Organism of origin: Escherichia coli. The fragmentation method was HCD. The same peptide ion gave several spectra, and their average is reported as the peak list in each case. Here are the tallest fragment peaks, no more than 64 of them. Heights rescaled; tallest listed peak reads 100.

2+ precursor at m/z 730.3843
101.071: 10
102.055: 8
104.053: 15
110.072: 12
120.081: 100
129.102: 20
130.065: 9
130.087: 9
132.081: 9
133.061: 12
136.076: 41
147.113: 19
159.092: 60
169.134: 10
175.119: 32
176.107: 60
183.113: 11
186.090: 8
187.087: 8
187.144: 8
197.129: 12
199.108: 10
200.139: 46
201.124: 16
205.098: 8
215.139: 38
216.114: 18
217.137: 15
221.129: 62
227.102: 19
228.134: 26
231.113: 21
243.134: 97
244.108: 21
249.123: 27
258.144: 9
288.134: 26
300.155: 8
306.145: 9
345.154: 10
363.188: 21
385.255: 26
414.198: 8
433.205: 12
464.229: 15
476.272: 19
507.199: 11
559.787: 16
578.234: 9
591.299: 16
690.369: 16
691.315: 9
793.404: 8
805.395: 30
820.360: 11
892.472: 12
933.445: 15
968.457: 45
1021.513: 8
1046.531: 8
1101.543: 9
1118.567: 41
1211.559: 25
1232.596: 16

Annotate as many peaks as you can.
y1 (133.061), y6 (793.404), y7 (892.472), y8 (1021.513), y9 (1118.567), y9^2 (559.787), b2 (243.134), y9-NH3 (1101.543), a2 (215.139), immonium E (102.055), immonium M (104.053), immonium Y (136.076)

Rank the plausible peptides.
#1 IEVPEVLRPYMN	99%

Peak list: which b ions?
b2.

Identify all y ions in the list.
y1, y6, y7, y8 and y9.